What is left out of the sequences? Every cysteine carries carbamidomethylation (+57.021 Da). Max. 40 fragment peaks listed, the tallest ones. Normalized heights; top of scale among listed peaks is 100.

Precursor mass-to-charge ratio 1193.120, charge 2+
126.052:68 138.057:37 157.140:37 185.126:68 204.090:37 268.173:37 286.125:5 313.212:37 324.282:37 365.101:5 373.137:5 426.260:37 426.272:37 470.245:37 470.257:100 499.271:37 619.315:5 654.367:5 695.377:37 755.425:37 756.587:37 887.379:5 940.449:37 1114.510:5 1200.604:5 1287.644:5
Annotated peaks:
mz,ion
185.126,b(2)
426.272,b(5)
499.271,y(5)-H2O
654.367,b(7)
755.425,y(7)
940.449,y(9)
1200.604,y(11)
1287.644,y(12)
What it could be:
1. AILAGLDLNCGSFLGQHTEAAVK | fairly confident
Modifications: only the fixed ones | Chemical formula: C104H169N29O33S | Intensity explained: 29% | Bond coverage: 7 of 22

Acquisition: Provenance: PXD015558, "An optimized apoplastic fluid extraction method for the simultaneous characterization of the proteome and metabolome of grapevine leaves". Derived from Vitis vinifera. Recorded for this sample: material: leaf apoplastic fluid; extract: apoplastic proteins, methanol/ammonium acetate precipitated, in-gel trypsin digest. Proteins were digested with trypsin. The instrument used was TripleTOF 6600.